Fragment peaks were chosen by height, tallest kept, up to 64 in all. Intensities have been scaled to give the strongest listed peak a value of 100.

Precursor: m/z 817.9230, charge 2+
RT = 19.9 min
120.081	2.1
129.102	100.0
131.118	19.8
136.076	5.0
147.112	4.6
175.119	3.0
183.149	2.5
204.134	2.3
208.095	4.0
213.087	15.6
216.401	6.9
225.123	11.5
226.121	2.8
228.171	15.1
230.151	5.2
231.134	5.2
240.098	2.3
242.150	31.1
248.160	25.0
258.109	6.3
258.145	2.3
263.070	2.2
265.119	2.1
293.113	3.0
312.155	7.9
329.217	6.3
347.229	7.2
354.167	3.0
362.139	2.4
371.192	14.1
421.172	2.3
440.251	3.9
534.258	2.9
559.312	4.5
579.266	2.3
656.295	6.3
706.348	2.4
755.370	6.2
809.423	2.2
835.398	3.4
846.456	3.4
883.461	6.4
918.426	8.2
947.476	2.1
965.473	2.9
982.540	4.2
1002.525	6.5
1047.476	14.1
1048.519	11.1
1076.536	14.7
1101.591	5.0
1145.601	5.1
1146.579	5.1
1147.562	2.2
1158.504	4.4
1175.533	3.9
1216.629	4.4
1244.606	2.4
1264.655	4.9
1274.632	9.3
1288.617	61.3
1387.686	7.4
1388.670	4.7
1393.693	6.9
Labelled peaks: 248.160: y2 +KT, 347.229: y3 +V, 559.312: y5 +PD, 1002.525: y9, 1101.591: y10 +V, 1264.655: y11 +Y, 1393.693: y12 +E, 242.150: b2 +LQ, 371.192: b3 +E, 534.258: b4 +Y, 846.456: b7 +VGR, 1076.536: b9 +TE, 1288.617: b11 +PD, 1387.686: b12 +V, 230.151: y2-H2O, 231.134: y2-NH3, 329.217: y3-H2O, 225.123: b2-NH3, 354.167: b3-NH3, 213.087: PD internal, 228.171: VK internal, 240.098: QE-H2O internal, 258.109: QE internal, 265.119: EY-CO internal, 293.113: EY internal, 312.155: PDV internal, 421.172: QEY internal, 440.251: PDVK internal, 136.076: Imm-Y
Proposed peptide: LQEYVGRTEPDVKT
Est. probability: 0.99
Formula: C71H115N19O25
Calculated monoisotopic mass: 1633.8312 Da
Precursor mass error: +0.2 ppm
Intensity explained: 52%
Cleavages seen: 8 of 13
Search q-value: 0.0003
Protein match: Phosphoglucomutase (AA0117_g12174, A0A177DAP4)
Location: 541-554
Neutral mass: 1633.831 Da

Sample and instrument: Experimental condition: organism: Alternaria alternata; material: resting conidia. Enzymatic digestion was performed using trypsin. Acquisition instrument: Q Exactive.